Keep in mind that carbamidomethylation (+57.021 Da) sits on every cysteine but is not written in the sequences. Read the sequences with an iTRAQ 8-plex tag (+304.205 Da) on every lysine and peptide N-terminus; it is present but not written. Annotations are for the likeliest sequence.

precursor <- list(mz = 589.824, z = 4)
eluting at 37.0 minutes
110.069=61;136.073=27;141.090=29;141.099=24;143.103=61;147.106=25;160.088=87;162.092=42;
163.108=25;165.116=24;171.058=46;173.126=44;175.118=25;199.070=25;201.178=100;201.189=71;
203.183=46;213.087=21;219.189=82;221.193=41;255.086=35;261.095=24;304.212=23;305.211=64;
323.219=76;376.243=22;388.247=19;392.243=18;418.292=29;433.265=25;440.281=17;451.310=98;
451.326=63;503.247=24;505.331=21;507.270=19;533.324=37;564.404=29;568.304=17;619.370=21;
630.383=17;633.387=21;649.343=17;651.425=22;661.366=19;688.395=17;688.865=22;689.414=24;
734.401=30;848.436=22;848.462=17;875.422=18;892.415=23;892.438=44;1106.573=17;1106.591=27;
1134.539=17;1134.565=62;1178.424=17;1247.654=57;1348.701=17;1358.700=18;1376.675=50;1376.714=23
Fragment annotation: 305.21: tag ion, 392.24: b1, 451.33: y1, 564.40: y2, 651.43: y3, 875.42: b5-NH3, 892.44: b5, 1106.57: a7, 1134.57: b7, 1247.65: b8, 1348.70: a9, 1358.70: b9-H2O, 1376.71: b9
Potential peptides: {"SNRDDLELELSESLK": "99%"}
Modifications: only the fixed ones
Monoisotopic mass: 2355.2743 Da
Backbone bonds with an ion: 8 of 14
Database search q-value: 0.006
Species: Mus musculus
Residues whose order the peaks leave open: N2-D5, L6-E7, L10-E12

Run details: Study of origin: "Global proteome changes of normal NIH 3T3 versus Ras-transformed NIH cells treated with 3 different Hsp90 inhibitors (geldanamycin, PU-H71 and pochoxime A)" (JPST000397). Sample from Mus musculus. Experimental condition: material: cultured fibroblast cells; time: 24 h treatment; medium: DMEM with 10% fetal bovine serum; mixed in run: normal NIH-3T3 and Ras-transformed NIH-3T3 cells treated with vehicle (DMSO), geldanamycin, PU-H71 or pochoxime A. Enzyme: trypsin. These spectra were measured on TripleTOF 5600.